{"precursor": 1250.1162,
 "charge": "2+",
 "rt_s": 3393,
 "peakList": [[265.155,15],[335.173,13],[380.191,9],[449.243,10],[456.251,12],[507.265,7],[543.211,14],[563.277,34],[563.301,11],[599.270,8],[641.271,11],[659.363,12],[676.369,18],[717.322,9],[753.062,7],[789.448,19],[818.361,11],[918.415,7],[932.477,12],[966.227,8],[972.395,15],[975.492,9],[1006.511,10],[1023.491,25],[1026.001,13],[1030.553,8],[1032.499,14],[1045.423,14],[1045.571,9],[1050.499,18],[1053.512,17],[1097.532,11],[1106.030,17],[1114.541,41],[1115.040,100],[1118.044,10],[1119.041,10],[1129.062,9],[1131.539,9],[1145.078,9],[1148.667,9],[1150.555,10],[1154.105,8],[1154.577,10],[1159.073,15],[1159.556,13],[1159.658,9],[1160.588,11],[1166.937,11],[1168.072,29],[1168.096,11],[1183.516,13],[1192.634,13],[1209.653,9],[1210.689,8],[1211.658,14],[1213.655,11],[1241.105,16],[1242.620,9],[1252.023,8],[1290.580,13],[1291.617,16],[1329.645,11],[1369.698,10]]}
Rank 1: TVAPSTC[Carbamidomethyl]SKPTC[Carbamidomethyl]PPPELLGGPSVF
Confidence: probable
Other contenders: none
Molecular formula: C110H175N27O35S2
Calculated monoisotopic mass: 2498.2185 Da
Precursor mass error: -0.3 ppm
Peaks accounted for: {"y2": 265.155, "y4": 449.243, "b5": 456.251, "y6": 563.277, "y7": 676.369, "b7": 717.322, "y8": 789.448, "b20++": 1026.001, "y21-NH3++": 1106.030, "y21++": 1114.541, "y21++ M+1": 1115.040, "b22++": 1118.044, "b23-NH3++": 1159.073, "y12": 1209.653, "parent-H2O++": 1241.105, "b12": 1290.580, "y13": 1369.698}

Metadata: Sample origin: Homo sapiens. Conditions of this sample: strain: FreeStyle 293-F; material: cells; treatment: glucagon (1-29); dose: 1 µM; time: 10 min. Digestion enzyme: trypsin.